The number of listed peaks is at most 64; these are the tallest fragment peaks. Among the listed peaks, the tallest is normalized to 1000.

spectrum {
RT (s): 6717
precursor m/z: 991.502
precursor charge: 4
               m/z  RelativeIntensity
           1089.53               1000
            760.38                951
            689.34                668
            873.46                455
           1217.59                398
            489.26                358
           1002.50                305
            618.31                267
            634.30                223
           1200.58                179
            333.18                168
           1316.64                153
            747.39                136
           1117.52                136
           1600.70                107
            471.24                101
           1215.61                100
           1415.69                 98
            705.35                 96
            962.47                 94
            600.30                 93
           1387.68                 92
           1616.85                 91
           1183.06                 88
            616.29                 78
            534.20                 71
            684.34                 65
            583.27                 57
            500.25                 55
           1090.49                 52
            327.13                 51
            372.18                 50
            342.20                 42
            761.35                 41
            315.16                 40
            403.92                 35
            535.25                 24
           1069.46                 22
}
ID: VLEEYIAGSGVQSVDEAELKDMVLAVQSELAAEGVDAK
Estimated probability: 0.90
Not ruled out: nothing close
Chemical formula: C171H280N42O63S
Explained intensity: 84%
Bond coverage: 15 of 37
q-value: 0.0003
Measured neutral mass: 3961.979 Da
Residues the ladder does not order: V1-E3, A7-S9, G10-L24, A25-V26, G34-V35, D36-K38
Ion assignments: 333.18 = y3+, 489.26 = y5+, 618.31 = y6+, 689.34 = y7+, 760.38 = y8+, 873.46 = y9+, 1002.50 = y10+, 1089.53 = y11+, 1217.59 = y12+, 1387.68 = y14+, 342.20 = b3+, 471.24 = b4+, 634.30 = b5+, 747.39 = b6+, 962.47 = b9+, 315.16 = y3-H2O+, 600.30 = y6-H2O+, 372.18 = y8-NH3++, 1200.58 = y12-NH3+, 616.29 = b5-H2O+, 1316.64 = b13-NH3+, 1415.69 = b14-NH3+

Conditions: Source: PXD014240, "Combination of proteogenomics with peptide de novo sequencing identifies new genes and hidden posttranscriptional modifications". Sample: Sordaria macrospora. Recorded for this sample: strain: R19027 (wild type); genotype: wild type; genome: PRJNA391581; material: mycelium; time: 7 days; medium: BMM liquid medium; method: trypsin digestion, pH 8. Digestion of the proteins employed trypsin.